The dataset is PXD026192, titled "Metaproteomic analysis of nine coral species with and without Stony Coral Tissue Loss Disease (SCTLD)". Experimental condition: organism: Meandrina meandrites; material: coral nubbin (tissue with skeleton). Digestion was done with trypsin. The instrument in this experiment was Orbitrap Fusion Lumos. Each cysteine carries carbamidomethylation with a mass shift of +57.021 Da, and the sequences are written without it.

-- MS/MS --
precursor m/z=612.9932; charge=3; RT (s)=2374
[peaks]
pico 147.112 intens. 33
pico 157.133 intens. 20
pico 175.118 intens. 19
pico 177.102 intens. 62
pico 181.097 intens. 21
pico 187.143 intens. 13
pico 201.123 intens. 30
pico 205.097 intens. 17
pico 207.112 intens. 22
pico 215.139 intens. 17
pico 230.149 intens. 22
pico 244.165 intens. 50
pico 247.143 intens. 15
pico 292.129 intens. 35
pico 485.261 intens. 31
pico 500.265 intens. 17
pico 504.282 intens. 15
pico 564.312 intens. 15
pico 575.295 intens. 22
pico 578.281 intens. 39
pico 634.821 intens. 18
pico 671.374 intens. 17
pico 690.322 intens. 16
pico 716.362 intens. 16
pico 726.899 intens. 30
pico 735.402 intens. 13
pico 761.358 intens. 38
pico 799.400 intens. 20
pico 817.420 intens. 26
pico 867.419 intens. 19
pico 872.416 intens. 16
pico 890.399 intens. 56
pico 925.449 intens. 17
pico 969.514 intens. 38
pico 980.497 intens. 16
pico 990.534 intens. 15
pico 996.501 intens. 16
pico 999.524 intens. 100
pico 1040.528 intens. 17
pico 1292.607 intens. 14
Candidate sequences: {"GFYQLTKPETIQFHK": "probable"}
Chemical formula: C87H129N21O23
Theoretical neutral mass: 1835.9570 Da
Explained intensity: 31%
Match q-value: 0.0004
Identified fragments: 147.112 y1; 999.524 y8; 500.265 y8++; 564.312 y9++; 671.374 y11++; 735.402 y12++; 205.097 b2; 726.899 y12-NH3++; 177.102 a2; 716.362 internal PETIQF